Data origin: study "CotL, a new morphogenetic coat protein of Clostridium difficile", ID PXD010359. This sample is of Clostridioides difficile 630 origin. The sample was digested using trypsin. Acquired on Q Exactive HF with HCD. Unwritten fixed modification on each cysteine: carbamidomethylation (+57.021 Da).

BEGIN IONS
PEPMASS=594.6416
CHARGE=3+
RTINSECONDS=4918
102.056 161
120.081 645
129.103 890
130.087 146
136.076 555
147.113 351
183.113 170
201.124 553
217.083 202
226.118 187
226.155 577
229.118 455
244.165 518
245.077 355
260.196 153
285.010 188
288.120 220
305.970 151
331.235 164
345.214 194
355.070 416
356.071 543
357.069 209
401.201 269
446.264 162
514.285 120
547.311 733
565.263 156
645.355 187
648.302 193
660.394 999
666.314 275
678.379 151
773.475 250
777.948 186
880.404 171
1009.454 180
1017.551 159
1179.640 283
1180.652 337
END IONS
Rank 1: SGKEYTVDEIITDALK - 0.99
Modified residues: none
Elemental formula: C78H128N18O29
Share of listed intensity explained: 48%
Backbone bonds with an ion: 11 of 15
Neutral mass: 1780.903 Da
Peak identities: 102.056 immonium E; 129.103 y1-H2O; 130.087 y1-NH3; 136.076 immonium Y; 147.113 y1; 260.196 y2; 288.120 internal TDA; 331.235 y3; 401.201 internal ITDA; 446.264 y4; 547.311 y5; 565.263 b5; 648.302 b6-H2O; 660.394 y6; 666.314 b6; 773.475 y7; 880.404 b8; 1009.454 b9; 1017.551 y9